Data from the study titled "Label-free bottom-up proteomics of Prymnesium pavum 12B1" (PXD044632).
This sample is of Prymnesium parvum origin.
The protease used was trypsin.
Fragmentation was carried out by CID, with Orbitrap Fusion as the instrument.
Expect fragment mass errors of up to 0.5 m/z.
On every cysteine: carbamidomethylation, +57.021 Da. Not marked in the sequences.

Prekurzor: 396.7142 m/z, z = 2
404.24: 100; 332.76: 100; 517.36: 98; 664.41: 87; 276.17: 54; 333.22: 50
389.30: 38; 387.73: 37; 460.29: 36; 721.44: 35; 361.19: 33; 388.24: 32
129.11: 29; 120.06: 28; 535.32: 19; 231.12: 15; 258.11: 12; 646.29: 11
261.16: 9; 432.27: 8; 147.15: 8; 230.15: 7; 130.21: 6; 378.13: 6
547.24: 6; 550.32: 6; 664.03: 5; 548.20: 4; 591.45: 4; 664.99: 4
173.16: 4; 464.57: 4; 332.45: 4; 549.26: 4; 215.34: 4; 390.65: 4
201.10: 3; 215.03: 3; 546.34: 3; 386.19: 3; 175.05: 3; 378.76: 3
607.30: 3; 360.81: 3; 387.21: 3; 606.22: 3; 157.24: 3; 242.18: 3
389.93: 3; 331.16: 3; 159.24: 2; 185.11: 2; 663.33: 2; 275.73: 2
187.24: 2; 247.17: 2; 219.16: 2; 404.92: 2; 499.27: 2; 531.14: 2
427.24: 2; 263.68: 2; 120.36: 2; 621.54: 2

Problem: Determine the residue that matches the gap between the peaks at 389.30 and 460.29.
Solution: The two peaks differ by 70.99; this matches alanine (A), residue mass 71.04.

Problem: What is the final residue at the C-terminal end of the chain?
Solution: Lysine (K)

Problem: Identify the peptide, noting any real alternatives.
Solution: AGFLAGEK, probability 0.99

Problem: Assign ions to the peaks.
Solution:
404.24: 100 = y4; 332.76: 100 = y6++; 517.36: 98 = y5; 664.41: 87 = y6; 276.17: 54 = y2 or b3; 333.22: 50 = y3
389.30: 38 = b4; 387.73: 37 = p-H2O++; 460.29: 36 = b5; 721.44: 35 = y7; 361.19: 33 = y7++; 388.24: 32 = ?
129.11: 29 = b2; 120.06: 28 = imm. F; 535.32: 19 = ?; 231.12: 15 = ?; 258.11: 12 = b3-H2O or y2-H2O; 646.29: 11 = b7
261.16: 9 = ?; 432.27: 8 = a5; 147.15: 8 = y1; 230.15: 7 = ?; 130.21: 6 = ?; 378.13: 6 = ?
547.24: 6 = ?; 550.32: 6 = ?; 664.03: 5 = ?; 548.20: 4 = ?; 591.45: 4 = ?; 664.99: 4 = ?
173.16: 4 = ?; 464.57: 4 = ?; 332.45: 4 = ?; 549.26: 4 = ?; 215.34: 4 = ?; 390.65: 4 = ?
201.10: 3 = ?; 215.03: 3 = ?; 546.34: 3 = ?; 386.19: 3 = y4-H2O; 175.05: 3 = ?; 378.76: 3 = ?
607.30: 3 = ?; 360.81: 3 = ?; 387.21: 3 = ?; 606.22: 3 = ?; 157.24: 3 = ?; 242.18: 3 = ?
389.93: 3 = ?; 331.16: 3 = ?; 159.24: 2 = ?; 185.11: 2 = ?; 663.33: 2 = ?; 275.73: 2 = ?
187.24: 2 = ?; 247.17: 2 = ?; 219.16: 2 = ?; 404.92: 2 = ?; 499.27: 2 = ?; 531.14: 2 = ?
427.24: 2 = ?; 263.68: 2 = ?; 120.36: 2 = ?; 621.54: 2 = ?

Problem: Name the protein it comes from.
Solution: Uncharacterized protein (AB1Y20_006577, A0AB34IY60), residues 655 to 662.

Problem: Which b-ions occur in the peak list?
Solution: b2, b4, b5 and b7.

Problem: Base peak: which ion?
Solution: The peak at m/z 404.24 is y4: the last 4 residues (AGEK), charge 1+.